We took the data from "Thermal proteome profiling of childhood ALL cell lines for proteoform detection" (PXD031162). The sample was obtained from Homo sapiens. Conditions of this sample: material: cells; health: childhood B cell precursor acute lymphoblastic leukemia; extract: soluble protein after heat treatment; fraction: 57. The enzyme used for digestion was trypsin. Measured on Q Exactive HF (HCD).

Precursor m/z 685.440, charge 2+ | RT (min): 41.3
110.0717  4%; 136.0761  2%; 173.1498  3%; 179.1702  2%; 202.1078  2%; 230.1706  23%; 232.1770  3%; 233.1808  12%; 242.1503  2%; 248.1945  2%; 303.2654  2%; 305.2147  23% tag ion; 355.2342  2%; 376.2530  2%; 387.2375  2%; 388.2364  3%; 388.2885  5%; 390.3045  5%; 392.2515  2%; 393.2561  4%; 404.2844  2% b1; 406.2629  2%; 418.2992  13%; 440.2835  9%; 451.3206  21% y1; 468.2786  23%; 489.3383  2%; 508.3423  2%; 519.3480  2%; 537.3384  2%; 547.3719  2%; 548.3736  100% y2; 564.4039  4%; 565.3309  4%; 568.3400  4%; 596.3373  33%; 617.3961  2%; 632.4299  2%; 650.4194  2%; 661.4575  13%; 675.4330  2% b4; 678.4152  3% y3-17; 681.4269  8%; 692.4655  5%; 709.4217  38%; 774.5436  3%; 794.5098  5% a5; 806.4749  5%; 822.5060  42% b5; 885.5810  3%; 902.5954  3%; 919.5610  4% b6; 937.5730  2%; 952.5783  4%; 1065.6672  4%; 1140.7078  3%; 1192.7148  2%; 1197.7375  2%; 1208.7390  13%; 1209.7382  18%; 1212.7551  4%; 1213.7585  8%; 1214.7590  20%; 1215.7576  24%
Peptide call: [TMTpro]-VIASFPK[TMTpro] (uncertain, 45%)
Observed mass: 1368.865 Da